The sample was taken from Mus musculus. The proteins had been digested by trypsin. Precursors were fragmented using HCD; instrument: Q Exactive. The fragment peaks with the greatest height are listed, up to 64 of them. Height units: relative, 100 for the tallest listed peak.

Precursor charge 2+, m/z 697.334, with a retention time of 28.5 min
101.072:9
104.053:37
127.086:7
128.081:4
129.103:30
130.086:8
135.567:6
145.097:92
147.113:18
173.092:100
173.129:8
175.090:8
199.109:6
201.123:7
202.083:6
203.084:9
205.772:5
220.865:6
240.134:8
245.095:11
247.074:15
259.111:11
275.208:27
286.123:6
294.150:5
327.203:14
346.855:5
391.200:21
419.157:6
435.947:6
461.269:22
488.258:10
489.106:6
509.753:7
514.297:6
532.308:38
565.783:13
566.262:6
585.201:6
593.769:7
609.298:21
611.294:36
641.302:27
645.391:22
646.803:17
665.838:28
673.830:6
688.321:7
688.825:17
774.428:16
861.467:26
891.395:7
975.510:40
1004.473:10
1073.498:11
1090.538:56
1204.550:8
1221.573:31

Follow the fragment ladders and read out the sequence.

Since the precursor at m/z 697.334 has charge 2+, its neutral mass is 1392.653 Da.

y ladder, read from the C-terminal end, beginning with water plus a proton (19.018):
y1 147.113: +128.095 = K
y2 275.208: +128.095 = K
y(n) 461.269: +186.061 = a mass that would fit W, or A + D, or E + G
y(n) 532.308: +71.039 = A
y(n) 645.391: +113.083 = L/I
y(n) 774.428: +129.037 = E
y(n) 861.467: +87.039 = S
y(n) 975.510: +114.043 = N
y(n) 1090.538: +115.028 = D
y(n) 1221.573: +131.035 = M
Spacing between the final y ion and MH+: 172.09 = a mass that would fit A + T

Starting from a proton (1.007), the b series reads from the N-terminus:
b2 173.092: +172.085 = a mass that would fit A + T
b4 419.157: +246.065 = a mass that would fit D + M

That gives {172.085}MDNSELA{186.061}KK; these steps do not settle the rest. L is written for L/I.

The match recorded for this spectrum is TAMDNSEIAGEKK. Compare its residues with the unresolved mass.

Gap 172.085 -> TA (172.085)
Gap 186.061 -> GE (186.064)
Peptide mass: 1392.655 Da (calculated).

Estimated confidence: very strong
Explained peaks:
ion	m/z
b2+	173.092
a2+	145.097
y10+	1090.538
y9+	975.510
y5+	532.308
Imm-M	104.053
y11++	611.294
y11+	1221.573
y1-H2O+	129.103
y2+	275.208
y8+	861.467
y4+	461.269
y6+	645.391
y1+	147.113
parent-NH3++	688.825
y12++	646.803
y7+	774.428
int(MD)	247.074
y9++	488.258
int(AM)	203.084
y1-NH3+	130.086
int(AM-CO)	175.090
y11-NH3+	1204.550
y5-H2O+	514.297
int(NS)	202.083
b4+	419.157
b3-H2O+	286.123